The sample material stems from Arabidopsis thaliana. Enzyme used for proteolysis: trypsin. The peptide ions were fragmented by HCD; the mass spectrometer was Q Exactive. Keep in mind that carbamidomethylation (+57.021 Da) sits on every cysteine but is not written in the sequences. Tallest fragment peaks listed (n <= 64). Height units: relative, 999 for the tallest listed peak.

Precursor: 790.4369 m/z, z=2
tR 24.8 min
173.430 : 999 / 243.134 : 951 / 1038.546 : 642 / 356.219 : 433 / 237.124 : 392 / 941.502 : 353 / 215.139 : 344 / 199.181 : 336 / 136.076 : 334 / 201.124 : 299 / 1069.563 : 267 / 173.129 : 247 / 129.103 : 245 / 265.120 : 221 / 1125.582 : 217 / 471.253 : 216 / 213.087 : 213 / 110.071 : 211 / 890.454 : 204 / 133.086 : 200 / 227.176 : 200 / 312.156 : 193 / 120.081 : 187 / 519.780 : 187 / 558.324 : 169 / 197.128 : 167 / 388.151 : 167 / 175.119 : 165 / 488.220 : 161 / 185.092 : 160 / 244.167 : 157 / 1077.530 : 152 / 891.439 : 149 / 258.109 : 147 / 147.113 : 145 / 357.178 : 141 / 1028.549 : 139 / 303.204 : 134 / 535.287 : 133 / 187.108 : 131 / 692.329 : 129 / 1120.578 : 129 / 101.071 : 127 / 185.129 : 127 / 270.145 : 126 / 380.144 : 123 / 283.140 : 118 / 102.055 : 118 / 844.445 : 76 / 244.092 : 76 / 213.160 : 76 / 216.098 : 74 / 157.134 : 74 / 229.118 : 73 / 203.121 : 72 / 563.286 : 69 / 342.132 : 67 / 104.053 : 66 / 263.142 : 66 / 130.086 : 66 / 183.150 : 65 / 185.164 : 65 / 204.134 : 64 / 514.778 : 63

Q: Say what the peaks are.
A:
mz,ion
147.113,y(1)
844.445,y(8)
941.502,y(9)
471.253,y(9)(2+)
1038.546,y(10)
519.780,y(10)(2+)
1125.582,y(11)
563.286,y(11)(2+)
243.134,b(2)
356.219,b(3)
129.103,y(1)-H2O
130.086,y(1)-NH3
215.139,a(2)
102.055,immonium E

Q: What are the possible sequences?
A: IELVSPPPAEAEVTK [99%]

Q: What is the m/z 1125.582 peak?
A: The peak at m/z 1125.582 is the ion y(11), which here means the last 11 residues (SPPPAEAEVTK), charge 1+.

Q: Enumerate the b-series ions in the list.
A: b2 and b3.

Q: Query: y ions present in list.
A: y1, y8, y9, y10 and y11.

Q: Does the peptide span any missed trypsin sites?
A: Count: 0.